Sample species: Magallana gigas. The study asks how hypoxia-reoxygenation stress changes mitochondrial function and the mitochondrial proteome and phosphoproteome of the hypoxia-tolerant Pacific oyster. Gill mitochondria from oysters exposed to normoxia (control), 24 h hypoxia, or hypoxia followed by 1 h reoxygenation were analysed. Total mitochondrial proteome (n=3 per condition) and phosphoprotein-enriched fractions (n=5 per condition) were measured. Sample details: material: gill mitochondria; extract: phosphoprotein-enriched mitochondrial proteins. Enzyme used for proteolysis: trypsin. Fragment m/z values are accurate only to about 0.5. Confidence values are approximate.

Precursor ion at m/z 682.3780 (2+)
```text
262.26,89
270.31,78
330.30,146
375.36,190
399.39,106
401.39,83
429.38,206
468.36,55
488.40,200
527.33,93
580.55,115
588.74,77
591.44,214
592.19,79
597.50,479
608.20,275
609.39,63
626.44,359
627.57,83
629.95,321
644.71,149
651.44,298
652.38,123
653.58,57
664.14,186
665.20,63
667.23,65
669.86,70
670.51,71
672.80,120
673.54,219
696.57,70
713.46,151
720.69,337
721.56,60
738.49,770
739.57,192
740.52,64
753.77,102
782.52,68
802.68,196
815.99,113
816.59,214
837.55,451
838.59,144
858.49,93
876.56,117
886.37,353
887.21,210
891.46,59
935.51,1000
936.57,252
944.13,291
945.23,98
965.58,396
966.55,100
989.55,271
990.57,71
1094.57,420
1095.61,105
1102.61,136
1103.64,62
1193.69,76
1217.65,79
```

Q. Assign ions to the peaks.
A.
mz,ion
262.26,y2
375.36,y3
488.40,y4
651.44,y5
738.49,y6
837.55,y7
965.58,y8
1094.57,y9
1193.69,y10
597.50,y10^2
270.31,b3
399.39,b4
527.33,b5
626.44,b6
713.46,b7
876.56,b8
989.55,b9
1102.61,b10
1217.65,b11
696.57,b7-NH3
858.49,b8-H2O
673.54,parent-H2O^2
627.57,b6 13C
652.38,y5 13C
739.57,y6 13C
838.59,y7 13C
966.55,y8 13C
990.57,b9 13C
1095.61,y9 13C
1103.64,b10 13C

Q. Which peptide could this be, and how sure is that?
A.
* GLVEQVSYILDK - 0.99

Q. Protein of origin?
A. Poly [ADP-ribose] polymerase (A0A8W8I2B4), residues 828 to 839 (other genes whose proteins hold it: 1).

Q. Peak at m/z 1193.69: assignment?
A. The peak at m/z 1193.69 belongs to y10, i.e. the last 10 residues (VEQVSYILDK), charge 1+.